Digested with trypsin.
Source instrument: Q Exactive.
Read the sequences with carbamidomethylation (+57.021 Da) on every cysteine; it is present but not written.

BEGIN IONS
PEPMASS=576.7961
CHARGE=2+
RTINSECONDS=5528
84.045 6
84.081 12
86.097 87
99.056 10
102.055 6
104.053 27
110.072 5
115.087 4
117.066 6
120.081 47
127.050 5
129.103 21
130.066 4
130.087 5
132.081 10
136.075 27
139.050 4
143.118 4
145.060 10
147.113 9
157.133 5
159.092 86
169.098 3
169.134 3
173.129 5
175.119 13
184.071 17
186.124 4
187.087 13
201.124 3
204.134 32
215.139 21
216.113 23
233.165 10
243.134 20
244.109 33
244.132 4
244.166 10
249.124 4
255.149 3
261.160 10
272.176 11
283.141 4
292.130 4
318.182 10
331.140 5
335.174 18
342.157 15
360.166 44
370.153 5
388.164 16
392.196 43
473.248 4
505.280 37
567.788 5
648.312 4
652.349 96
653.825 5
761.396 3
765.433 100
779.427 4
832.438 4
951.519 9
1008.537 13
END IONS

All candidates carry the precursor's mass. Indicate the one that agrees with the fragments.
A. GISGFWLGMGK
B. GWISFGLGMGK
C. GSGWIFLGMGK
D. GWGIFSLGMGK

Choice C, GSGWIFLGMGK.

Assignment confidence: 99%
Fragment ions: 84.081 K-NH3 immonium, 86.097 L/I immonium, 104.053 M immonium, 117.066 a2, 120.081 F immonium, 127.050 b2-H2O, 129.103 y1-H2O, 130.087 y1-NH3, 145.060 b2, 147.113 y1, 159.092 W immonium, 184.071 b3-H2O, 186.124 y2-H2O, 204.134 y2, 216.113 int GW-CO, 233.165 int IF-CO, 244.109 int GW, 261.160 int IF, 318.182 int FLG, 331.140 int SGW, 335.174 y3, 360.166 a4, 370.153 b4-H2O, 388.164 b4, 392.196 y4, 505.280 y5, 567.788 precursor-H2O++, 648.312 b6, 652.349 y6, 761.396 b7, 765.433 y7, 951.519 y8, 1008.537 y9